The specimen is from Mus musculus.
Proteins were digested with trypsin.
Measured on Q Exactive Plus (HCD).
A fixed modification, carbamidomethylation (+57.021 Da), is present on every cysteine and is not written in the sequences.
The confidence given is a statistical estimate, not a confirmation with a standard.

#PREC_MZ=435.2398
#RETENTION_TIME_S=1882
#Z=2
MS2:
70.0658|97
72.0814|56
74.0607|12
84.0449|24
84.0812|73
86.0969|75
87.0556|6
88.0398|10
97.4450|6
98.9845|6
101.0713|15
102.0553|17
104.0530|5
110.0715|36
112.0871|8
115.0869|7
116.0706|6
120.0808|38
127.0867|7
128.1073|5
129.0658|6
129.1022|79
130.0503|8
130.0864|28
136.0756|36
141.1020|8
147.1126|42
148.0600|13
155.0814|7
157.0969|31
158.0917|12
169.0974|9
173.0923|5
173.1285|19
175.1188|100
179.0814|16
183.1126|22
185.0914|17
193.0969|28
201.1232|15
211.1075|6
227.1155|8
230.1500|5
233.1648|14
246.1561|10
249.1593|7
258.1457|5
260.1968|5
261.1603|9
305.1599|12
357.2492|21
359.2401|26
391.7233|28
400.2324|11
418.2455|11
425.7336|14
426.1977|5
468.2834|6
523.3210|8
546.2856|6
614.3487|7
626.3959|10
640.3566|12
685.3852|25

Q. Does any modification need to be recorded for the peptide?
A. No.

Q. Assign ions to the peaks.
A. 147.1126: y1, 260.1968: y2, 357.2492: y3, 614.3487: y5, 685.3852: y6, 391.7233: y7²⁺, 185.0914: b2, 129.1022: y1-H2O, 130.0864: y1-NH3, 468.2834: y4-H2O, 157.0969: a2, 426.1977: PAQE internal, 70.0658: imm. P, 84.0449: imm. E-H2O, 84.0812: imm. K-NH3, 86.0969: imm. L/I, 101.0713: imm. Q, 102.0553: imm. E

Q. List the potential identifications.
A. {"SPAQEPLK": "99%"}